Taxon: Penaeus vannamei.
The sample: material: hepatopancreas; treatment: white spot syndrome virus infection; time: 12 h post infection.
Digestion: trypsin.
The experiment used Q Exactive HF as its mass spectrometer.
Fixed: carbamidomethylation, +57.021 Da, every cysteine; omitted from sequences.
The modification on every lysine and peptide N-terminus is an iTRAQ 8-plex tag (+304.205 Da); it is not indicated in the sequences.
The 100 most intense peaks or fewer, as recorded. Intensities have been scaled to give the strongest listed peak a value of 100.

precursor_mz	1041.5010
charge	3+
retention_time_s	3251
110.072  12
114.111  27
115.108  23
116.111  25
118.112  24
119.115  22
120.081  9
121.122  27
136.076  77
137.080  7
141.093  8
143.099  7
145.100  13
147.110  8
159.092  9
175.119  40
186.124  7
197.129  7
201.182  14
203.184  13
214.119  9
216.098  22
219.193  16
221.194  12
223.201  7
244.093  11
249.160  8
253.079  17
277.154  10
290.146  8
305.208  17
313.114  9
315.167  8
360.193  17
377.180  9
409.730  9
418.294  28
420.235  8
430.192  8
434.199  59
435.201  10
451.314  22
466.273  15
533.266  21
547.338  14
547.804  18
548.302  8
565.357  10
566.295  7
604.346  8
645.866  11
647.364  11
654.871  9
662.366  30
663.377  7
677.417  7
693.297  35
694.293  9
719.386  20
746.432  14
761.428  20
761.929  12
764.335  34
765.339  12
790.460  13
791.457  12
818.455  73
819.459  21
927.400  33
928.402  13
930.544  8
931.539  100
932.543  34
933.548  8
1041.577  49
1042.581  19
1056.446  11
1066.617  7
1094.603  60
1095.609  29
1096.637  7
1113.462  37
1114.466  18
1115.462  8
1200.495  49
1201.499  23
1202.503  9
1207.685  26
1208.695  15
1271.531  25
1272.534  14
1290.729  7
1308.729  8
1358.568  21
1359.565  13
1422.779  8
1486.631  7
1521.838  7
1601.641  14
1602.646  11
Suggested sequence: IEN(deam)GVLYLTNVDQSASGEYACVGSDR
Probability correct: 99%
Modified residues: deamidation on N3; Chemical formula: C125[13C]7H208N35[15N]O49S; Precursor error: -0.2 ppm; Intensity explained: 74%; From protein: Putative basement membrane-specific heparan sulfate proteoglycan core protein isoform X11 (C7M84_005268, A0A3R7SUV3); Residues: 1241-1266; Organism: Penaeus vannamei; Measured neutral mass: 3121.481 Da; Order taken from the database: none
Fragment ions:
  114.111 tag reporter
  115.108 tag reporter
  116.111 tag reporter
  118.112 tag reporter
  119.115 tag reporter
  121.122 tag reporter
  136.076 imm(Y)
  137.080 imm(Y)+i
  175.119 y1
  186.124 NV-CO internal
  214.119 NV internal
  216.098 TN internal
  244.093 DQ internal
  249.160 LY-CO internal
  277.154 LY internal
  290.146 y2
  315.167 TNV internal
  377.180 y3
  418.294 b1
  430.192 TNVD internal
  434.199 y4
  435.201 y4+i
  533.266 y5
  547.338 b2
  662.366 b3
  693.297 y6
  719.386 b4
  764.335 y7
  765.339 y7+i
  790.460 a5
  791.457 a5+i
  818.455 b5
  819.459 b5+i
  927.400 y8
  928.402 y8+i
  931.539 b6
  932.543 b6+i
  933.548 b6+2i
  1056.446 y9
  1094.603 b7
  1095.609 b7+i
  1113.462 y10
  1114.466 y10+i
  1115.462 y10+2i
  1200.495 y11
  1201.499 y11+i
  1202.503 y11+2i
  1207.685 b8
  1208.695 b8+i
  1271.531 y12
  1272.534 y12+i
  1290.729 b9-H2O
  1308.729 b9
  1358.568 y13
  1359.565 y13+i
  1422.779 b10
  1486.631 y14
  1521.838 b11
  1601.641 y15
  1602.646 y15+i